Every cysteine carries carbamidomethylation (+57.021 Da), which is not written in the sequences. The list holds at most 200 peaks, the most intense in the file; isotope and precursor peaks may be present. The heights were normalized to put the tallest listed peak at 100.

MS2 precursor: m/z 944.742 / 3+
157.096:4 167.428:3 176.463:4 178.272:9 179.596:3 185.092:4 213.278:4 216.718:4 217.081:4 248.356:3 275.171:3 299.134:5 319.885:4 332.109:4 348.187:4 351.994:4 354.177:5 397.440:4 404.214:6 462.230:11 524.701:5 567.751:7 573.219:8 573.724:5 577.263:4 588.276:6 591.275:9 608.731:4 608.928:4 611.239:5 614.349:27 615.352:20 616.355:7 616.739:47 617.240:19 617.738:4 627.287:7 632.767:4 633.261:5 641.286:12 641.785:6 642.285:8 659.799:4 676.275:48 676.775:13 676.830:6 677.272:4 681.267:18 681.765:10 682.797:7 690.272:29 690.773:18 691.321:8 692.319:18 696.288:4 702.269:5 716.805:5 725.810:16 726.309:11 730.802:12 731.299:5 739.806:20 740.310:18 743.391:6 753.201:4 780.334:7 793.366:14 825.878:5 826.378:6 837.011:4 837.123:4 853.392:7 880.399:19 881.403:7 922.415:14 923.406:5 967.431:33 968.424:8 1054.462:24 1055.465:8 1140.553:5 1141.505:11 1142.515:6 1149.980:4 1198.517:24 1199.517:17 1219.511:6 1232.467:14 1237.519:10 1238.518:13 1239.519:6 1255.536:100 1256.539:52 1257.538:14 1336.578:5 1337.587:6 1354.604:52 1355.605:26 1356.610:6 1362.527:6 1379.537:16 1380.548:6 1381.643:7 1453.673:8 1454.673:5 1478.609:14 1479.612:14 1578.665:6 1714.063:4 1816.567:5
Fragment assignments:
* 348.187 = y(3) +NSK
* 462.230 = y(4) +N
* 591.275 = y(5) +E
* 692.319 = y(6) +T
* 793.366 = y(7) +T
* 880.399 = y(8) +S
* 967.431 = y(9) +S
* 1054.462 = y(10) +S
* 1198.517 = y(12) +GS
* 1255.536 = y(13) +G
* 1354.604 = y(14) +V
* 1453.673 = y(15) +V
* 185.092 = b(2) +SP
* 588.276 = b(5) +QQF
* 853.392 = b(7) +QH
* 1232.467 = b(10) +S(+79.97)PD
* 616.739 = b(10)(2+)
* 1379.537 = b(11) +F
* 690.272 = b(11)(2+)
* 1478.609 = b(12) +V
* 739.806 = b(12)(2+)
* 1237.519 = y(13)-H2O
* 1238.518 = y(13)-NH3
* 1337.587 = y(14)-NH3
* 922.415 = b(8)-H3PO4
* 567.751 = b(10)-H3PO4(2+)
* 641.286 = b(11)-H3PO4(2+)
* 681.267 = b(11)-H2O(2+)
* 730.802 = b(12)-H2O(2+)
* 780.334 = b(13)-H2O(2+)
* 157.096 = a(2)
* 354.177 = internal PQQ
* 617.240 = b(10)(2+)+i
* 617.738 = b(10)(2+)+2i
* 641.785 = b(11)-H3PO4(2+)+i
* 642.285 = b(11)-H3PO4(2+)+2i
* 681.765 = b(11)-H2O(2+)+i
* 690.773 = b(11)(2+)+i
* 731.299 = b(12)-H2O(2+)+i
* 740.310 = b(12)(2+)+i
* 881.403 = y(8)+i
* 923.406 = b(8)-H3PO4+i
* 968.424 = y(9)+i
* 1055.465 = y(10)+i
* 1199.517 = y(12)+i
* 1239.519 = y(13)-NH3+i
* 1256.539 = y(13)+i
* 1257.538 = y(13)+2i
* 1355.605 = y(14)+i
* 1356.610 = y(14)+2i
* 1380.548 = b(11)+i
* 1454.673 = y(15)+i
* 1479.612 = b(12)+i
Interpretation: SPQQFQHS(+79.97)PDFVVGGSSSSTTENNSK
Match probability: 98%
Explained intensity: 68% | Cleavages seen: 16 of 25 | Precursor neutral mass: 2831.204 Da

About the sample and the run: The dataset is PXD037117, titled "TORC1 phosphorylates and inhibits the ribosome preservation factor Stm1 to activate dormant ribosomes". Organisms in this study: Saccharomyces cerevisiae and Homo sapiens. Sample details: extract: phosphopeptides (Fe(III)-IMAC enrichment). MS used: Orbitrap Fusion Lumos.